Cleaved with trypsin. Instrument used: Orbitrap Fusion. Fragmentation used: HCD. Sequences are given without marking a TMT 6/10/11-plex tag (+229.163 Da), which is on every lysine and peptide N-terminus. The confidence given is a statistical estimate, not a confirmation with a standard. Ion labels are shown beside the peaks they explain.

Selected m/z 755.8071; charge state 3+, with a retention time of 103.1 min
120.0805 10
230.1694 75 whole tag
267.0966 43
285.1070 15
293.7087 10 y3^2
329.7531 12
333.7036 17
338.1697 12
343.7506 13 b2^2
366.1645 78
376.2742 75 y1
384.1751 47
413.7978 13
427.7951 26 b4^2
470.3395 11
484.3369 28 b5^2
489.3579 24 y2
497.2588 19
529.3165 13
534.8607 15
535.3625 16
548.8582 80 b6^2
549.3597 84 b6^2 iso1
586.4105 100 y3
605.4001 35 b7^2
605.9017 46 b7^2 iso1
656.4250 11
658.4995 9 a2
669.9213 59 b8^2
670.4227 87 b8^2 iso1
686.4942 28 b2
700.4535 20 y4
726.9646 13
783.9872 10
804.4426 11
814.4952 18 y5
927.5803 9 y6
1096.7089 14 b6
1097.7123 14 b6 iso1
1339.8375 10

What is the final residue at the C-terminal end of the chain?
K (lysine).

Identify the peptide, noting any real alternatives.
KVPALELELNNPIK
Confidence: confident

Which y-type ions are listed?
y1, y2, y3, y4, y5 and y6.